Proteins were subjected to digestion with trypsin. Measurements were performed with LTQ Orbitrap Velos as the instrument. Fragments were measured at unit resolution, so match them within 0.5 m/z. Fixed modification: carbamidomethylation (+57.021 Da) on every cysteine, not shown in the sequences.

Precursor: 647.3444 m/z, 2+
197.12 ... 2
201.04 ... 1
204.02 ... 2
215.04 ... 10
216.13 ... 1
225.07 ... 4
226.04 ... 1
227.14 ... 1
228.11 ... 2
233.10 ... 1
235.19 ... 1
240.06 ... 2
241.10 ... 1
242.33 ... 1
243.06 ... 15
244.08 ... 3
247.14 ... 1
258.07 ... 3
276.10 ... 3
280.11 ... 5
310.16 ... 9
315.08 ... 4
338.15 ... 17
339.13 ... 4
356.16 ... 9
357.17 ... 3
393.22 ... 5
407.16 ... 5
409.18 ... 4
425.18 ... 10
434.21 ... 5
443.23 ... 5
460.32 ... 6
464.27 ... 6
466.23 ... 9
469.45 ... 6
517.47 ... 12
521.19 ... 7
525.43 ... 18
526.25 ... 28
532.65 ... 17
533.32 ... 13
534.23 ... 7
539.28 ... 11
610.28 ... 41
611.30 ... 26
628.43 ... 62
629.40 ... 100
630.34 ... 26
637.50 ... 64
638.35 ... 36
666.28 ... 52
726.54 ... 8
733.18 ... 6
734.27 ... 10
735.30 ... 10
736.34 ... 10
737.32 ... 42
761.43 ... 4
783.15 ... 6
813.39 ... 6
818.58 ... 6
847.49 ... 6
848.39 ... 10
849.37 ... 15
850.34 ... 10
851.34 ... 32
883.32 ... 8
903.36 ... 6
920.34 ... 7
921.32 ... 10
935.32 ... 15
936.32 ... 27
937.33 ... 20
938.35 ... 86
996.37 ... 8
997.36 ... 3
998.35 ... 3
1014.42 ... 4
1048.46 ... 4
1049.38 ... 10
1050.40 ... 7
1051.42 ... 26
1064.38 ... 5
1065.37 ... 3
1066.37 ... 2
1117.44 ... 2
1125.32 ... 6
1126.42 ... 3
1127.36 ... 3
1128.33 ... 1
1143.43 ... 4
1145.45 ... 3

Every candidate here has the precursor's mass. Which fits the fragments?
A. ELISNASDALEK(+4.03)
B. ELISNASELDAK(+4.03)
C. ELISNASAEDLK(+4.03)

Option A. Ion matches (b and y): 16 for A, 12 for B and 12 for C.

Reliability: almost certain, 99%
Explained peaks: a2 at 215.04, b2-H2O at 225.07, b2 at 243.06, y2 at 280.11, b3-H2O at 338.15, b3 at 356.16, y3 at 393.22, b4-H2O at 425.18, b4 at 443.23, y4 at 464.27, y10^2 at 526.25, b5-H2O at 539.28, b6-H2O at 610.28, b6 at 628.43, y6 at 666.28, y7 at 737.32, b8-NH3 at 813.39, y8 at 851.34, b9-H2O at 883.32, y9-H2O at 920.34, y9-NH3 at 921.32, y9 at 938.35, b10-H2O at 996.37, b10 at 1014.42, y10 at 1051.42, b11 at 1143.43